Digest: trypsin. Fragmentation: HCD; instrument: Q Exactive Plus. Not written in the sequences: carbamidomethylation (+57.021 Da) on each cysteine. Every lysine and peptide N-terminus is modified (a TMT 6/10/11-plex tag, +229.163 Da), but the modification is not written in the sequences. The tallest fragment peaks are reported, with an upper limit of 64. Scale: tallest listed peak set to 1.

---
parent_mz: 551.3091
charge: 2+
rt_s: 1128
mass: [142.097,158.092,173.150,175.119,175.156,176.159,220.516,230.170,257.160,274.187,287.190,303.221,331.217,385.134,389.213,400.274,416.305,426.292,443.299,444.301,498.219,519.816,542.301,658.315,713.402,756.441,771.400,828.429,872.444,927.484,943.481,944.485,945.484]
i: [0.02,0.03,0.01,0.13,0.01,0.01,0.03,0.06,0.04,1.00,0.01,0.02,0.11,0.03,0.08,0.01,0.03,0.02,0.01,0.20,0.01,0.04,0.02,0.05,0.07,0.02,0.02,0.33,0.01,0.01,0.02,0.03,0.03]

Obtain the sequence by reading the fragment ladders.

For precursor m/z 551.3091 and charge 2+: neutral mass 1100.604 Da.

The y ions, taken from the C-terminus, build up from water plus a proton (19.018):
y1 175.119: +156.101 = R
y2 274.187: +99.068 = V
y3 389.213: +115.026 = D
y ion 658.315: +269.102 = an unresolved gap
y ion 771.400: +113.085 = L/I
Final y -> MH+: 330.21 = T with the terminal +229.16

From the N-terminus, the b series, with one proton (1.007) as its origin:
b1 331.217: +330.210 = T with the terminal +229.16
b2 444.301: +113.084 = L/I
b ion 713.402: +269.101 = an unresolved gap
b ion 828.429: +115.027 = D
Delta mass, final b ion to full peptide (MH+ minus water): 255.17 = a gap consistent with R + V

Together the steps give TL[269.101]DVR, with each open stretch written as its mass. Read L as L or I.

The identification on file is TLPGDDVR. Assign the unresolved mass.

The gap of 269.101 is PGD, calculated 269.101.
The peptide's calculated mass is 1100.603 Da.

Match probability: 98%
Peak identities: 274.187: y2, 828.429: b6, 444.301: b2, 175.119: y1, 331.217: b1, 389.213: y3, 713.402: b5, 230.170: whole tag, 658.315: y6, 257.160: y2-NH3, 158.092: y1-NH3, 385.134: PGDD internal, 416.305: a2, 542.301: prec-H2O 2+, 426.292: b2-H2O, 303.221: a1, 771.400: y7